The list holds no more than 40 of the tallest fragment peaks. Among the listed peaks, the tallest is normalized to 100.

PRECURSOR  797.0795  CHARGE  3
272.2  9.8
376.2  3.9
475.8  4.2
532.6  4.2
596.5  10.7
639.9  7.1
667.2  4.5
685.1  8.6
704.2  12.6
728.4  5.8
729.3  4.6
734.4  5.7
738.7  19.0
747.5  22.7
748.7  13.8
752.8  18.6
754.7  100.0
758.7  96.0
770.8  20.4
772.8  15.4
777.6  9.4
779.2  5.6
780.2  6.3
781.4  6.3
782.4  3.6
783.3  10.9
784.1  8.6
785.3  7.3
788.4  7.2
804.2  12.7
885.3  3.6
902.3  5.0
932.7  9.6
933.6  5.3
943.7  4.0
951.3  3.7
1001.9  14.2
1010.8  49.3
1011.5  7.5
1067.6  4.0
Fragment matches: {"272.2": "y2 +PR", "783.3": "y6", "475.8": "b7^2+", "532.6": "b8^2+ +L", "596.5": "b9^2+ +Q", "639.9": "b10^2+ +S", "704.2": "b11^2+ +Q", "747.5": "b12^2+ +S", "804.2": "b13^2+ +L", "685.1": "y6-H3PO4", "885.3": "y8-H3PO4", "738.7": "b12-H2O^2+", "1010.8": "b17-H3PO4^2+", "932.7": "b15^2+ or b7-H2O"}
Leading candidate: (tmt)-GSRPPLILQSQSLPC(cam)SS(ph)PR
Chance of being right: 90%
Other possibilities: (tmt)-GSRPPLILQSQSLPC(cam)S(ph)SPR, probability 10%
PTMs: a TMT 6/10/11-plex tag on the N-terminus, carbamidomethylation on C15 and phosphorylation on S17; Theoretical neutral mass: 2388.2188 Da; Neutral mass: 2388.217 Da; Order not fixed by the main ion series: G1-I7, P14-S17, P18-R19

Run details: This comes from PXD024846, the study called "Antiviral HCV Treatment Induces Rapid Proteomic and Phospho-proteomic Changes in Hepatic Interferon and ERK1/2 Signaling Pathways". Biological source: Homo sapiens. Sample details: material: liver biopsy; clinical group: chronic hepatitis C virus infection; treatment: before and after direct-acting antiviral therapy mixed in TMT plex. Acquisition instrument: Orbitrap Fusion. Fragment m/z values are accurate only to about 0.5.